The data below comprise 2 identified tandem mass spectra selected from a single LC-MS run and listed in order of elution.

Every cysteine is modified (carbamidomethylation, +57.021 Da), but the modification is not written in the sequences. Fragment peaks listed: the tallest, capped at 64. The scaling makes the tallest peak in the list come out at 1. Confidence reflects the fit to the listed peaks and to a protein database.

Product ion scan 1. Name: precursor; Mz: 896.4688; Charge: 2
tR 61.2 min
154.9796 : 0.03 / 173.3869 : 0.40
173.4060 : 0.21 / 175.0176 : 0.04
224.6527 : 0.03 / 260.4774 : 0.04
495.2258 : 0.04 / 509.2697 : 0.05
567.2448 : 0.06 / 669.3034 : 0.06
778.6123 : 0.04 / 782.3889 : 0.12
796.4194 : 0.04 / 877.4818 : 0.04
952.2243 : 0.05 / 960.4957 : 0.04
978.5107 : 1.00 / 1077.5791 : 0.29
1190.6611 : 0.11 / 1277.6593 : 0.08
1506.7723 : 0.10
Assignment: ATIDNSLVPVLCGSAFK [90%]
Backbone bonds with an ion: 7 of 16; Source protein: Elongation factor G (fusA2, A0A0D8FXL9); Residues the ladder does not order: A1-I3, D4-S6, P9-V10, G13-K17
Assignments: 509.2697 -> y5, 669.3034 -> y6, 782.3889 -> y7, 978.5107 -> y9, 1077.5791 -> y10, 1190.6611 -> y11, 1506.7723 -> y14, 960.4957 -> y9-H2O, 796.4194 -> b8-H2O

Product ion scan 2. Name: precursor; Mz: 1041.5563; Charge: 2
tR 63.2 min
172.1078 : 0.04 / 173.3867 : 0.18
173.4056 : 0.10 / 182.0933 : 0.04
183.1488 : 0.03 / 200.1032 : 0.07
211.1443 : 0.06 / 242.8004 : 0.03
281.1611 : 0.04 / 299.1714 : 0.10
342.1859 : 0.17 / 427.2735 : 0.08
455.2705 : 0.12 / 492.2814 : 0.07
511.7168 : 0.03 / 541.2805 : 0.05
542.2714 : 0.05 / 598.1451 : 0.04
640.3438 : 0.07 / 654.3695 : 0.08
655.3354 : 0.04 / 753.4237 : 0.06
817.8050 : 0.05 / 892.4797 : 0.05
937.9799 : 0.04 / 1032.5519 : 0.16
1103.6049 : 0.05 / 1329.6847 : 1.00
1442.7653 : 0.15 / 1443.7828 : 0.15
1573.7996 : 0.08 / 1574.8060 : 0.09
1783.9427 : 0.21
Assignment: QAVPLMIPEAPFVGTGVEAR [90%]
Backbone bonds with an ion: 7 of 19; Source protein: DNA-directed RNA polymerase subunit beta (rpoB, A0A0D8FWV3); Residues the ladder does not order: Q1-A2, P4-L5, P8-E9, P11-R20
Assignments: 1032.5519 -> y10, 1103.6049 -> y11, 1329.6847 -> y13, 1442.7653 -> y14, 1573.7996 -> y15, 1783.9427 -> y17, 892.4797 -> y17++, 200.1032 -> b2, 299.1714 -> b3, 640.3438 -> b6, 753.4237 -> b7, 182.0933 -> b2-H2O, 281.1611 -> b3-H2O, 492.2814 -> b5-NH3, 172.1078 -> a2, 183.1488 -> internal PL-CO, 211.1443 -> internal PL, 342.1859 -> internal PLM, 455.2705 -> internal PLMI, 1574.8060 -> y15 isotope

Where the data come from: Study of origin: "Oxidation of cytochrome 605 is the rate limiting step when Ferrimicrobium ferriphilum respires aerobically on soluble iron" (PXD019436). This one is from Ferrimicrobium acidiphilum DSM 19497. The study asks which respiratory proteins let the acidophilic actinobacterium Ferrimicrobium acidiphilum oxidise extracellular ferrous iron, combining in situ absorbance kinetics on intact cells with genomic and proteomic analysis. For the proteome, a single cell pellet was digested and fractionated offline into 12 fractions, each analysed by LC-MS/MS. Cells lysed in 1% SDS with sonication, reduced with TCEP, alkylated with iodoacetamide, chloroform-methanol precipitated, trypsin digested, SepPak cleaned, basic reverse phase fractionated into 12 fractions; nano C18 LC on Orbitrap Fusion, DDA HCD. The sample: run type: fraction series; strain: DSM 19497; material: cells; fraction: basic reverse phase fraction 01. Digestion enzyme: trypsin. Data were collected with HCD fragmentation on Orbitrap Fusion.